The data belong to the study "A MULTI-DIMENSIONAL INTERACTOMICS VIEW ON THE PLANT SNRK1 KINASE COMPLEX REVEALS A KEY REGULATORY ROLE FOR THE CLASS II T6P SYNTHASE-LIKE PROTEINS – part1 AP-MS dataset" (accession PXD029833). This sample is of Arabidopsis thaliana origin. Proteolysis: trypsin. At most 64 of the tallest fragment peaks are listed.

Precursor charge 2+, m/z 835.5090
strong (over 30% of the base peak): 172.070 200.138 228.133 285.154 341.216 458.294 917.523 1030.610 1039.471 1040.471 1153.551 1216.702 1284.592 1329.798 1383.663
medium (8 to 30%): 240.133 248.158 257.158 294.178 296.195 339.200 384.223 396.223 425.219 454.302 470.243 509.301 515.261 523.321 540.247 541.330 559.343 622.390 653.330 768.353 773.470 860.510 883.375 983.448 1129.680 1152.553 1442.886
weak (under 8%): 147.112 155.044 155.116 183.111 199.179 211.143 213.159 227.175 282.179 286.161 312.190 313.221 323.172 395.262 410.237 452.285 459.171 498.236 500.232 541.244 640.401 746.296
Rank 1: NILLSVLGSTLTPITK
Conf.: confident
Chemical formula: C76H136N18O23 | Explained intensity: 48% | Backbone bonds with an ion: 12 of 15 | Order not shown by the fragments: N1-I2, T10-L11, P13-I14
Annotation:
- 147.11: y1
- 199.18: int IL-CO
- 200.14: a2
- 211.14: int PI
- 213.16: int VL
- 227.18: int IL
- 228.13: b2
- 248.16: y2
- 312.19: int LTP
- 313.22: a3
- 341.22: b3
- 454.30: b4
- 458.29: y4
- 523.32: b5-H2O
- 541.33: b5
- 559.34: y5
- 622.39: b6-H2O
- 640.40: b6
- 773.47: y7
- 860.51: y8
- 917.52: y9
- 1030.61: y10
- 1129.68: y11
- 1216.70: y12
- 1329.80: y13
- 1442.89: y14
Probable second peptide in the scan: GNIVMLGVDDLDMFK [z=2] - b2 172.07, b3 285.15, y2 294.18, b4 384.22, y3 425.22, b5 515.26, y4 540.25, y5 653.33, y6 768.35, y7 883.38, y9 1039.47, y10 1152.55